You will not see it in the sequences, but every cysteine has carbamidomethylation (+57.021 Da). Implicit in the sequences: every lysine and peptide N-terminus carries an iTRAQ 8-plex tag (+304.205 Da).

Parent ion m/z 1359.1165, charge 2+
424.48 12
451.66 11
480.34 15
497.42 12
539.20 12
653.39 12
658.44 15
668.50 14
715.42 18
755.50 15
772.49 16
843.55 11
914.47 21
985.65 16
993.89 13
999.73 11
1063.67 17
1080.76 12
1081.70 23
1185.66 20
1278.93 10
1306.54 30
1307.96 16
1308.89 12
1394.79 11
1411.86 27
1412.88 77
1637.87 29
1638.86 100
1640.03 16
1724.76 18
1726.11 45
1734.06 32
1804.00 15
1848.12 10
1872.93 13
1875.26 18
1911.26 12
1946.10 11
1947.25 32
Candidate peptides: {"FSFCFSPEPEAEAAAGPGPCER": 0.90}
PTMs: only the fixed ones
Elemental formula: C112[13C]7H173N30[15N]O38S2
Calculated monoisotopic mass: 2716.2204 Da
Precursor error: -0.7 ppm
Intensity explained: 40%
Protein: Sequestosome-1 (Sqstm1, O08623)
Fragment matches: y6 at 715.42 | y7 at 772.49 | y8 at 843.55 | y9 at 914.47 | y10 at 985.65 | y12 at 1185.66 | y14 at 1411.86 | y16 at 1637.87 | y17 at 1724.76 | b2 at 539.20 | b6 at 1080.76 | b8 at 1306.54 | b13 at 1804.00 | b15 at 1946.10 | y7-NH3 at 755.50 | y14-NH3 at 1394.79 | b3-H2O at 668.50 | a1 at 424.48 | a3 at 658.44 | a8 at 1278.93

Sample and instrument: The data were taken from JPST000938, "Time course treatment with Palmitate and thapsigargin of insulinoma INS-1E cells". The specimen is from Rattus rattus. Conditions of this sample: material: INS-1E insulinoma cells; strain: INS-1E. For digestion, trypsin was used. The measurements used LTQ Orbitrap Velos as the mass spectrometer and CID for fragmentation. Fragments were measured at unit resolution, so match them within 0.5 m/z.